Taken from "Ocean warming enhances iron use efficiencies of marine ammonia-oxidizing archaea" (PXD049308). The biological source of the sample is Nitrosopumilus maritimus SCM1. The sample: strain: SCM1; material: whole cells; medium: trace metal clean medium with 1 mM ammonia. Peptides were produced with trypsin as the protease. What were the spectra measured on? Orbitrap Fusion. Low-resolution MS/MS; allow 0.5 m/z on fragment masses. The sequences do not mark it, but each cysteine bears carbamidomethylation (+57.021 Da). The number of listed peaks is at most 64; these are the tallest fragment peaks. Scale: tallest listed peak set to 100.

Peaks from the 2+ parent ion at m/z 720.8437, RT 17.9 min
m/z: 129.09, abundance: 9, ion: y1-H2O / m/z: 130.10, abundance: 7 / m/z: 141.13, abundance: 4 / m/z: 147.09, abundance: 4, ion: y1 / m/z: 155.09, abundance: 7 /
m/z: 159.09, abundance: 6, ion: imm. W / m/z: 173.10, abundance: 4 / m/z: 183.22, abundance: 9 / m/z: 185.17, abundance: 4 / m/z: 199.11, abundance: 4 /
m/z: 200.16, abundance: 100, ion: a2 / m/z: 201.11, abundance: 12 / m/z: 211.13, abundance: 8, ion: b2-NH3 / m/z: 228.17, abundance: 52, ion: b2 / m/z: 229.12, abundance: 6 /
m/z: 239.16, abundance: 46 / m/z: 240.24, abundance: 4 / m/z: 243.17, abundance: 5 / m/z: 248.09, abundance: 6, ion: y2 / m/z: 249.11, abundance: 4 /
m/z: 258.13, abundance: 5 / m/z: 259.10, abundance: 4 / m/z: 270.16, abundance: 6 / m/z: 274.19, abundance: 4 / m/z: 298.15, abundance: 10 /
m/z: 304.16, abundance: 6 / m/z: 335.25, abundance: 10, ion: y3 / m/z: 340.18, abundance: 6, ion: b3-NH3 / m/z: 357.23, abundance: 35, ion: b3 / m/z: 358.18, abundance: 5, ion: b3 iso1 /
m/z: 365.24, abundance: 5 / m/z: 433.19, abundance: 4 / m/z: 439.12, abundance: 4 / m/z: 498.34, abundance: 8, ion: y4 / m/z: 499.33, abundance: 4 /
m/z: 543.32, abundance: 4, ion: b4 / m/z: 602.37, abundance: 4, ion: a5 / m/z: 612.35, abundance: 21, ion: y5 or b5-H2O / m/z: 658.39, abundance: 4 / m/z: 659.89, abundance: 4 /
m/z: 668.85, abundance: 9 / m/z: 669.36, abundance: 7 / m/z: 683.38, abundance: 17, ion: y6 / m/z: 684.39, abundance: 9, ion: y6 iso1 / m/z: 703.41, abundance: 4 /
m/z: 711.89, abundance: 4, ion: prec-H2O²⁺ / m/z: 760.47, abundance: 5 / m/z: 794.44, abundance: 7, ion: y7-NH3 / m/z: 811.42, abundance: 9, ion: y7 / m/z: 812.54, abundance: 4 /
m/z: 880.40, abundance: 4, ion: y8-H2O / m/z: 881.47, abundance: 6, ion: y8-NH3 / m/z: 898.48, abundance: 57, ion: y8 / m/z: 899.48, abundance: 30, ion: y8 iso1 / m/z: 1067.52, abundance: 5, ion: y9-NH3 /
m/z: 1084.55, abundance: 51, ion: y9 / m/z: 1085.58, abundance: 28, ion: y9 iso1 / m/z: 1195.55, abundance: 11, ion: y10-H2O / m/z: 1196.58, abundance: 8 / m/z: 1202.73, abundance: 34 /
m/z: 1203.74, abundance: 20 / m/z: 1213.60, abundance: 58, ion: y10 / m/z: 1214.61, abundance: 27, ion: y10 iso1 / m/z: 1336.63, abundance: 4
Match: NIEWSQANYSTK
Match confidence: 99%
Lower-ranked matches: nothing close
Modified residues: none; Error: +3.3 ppm; Matched intensity: 69%; Bonds covered: 9 of 11; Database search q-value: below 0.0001; Organism: Nitrosopumilus maritimus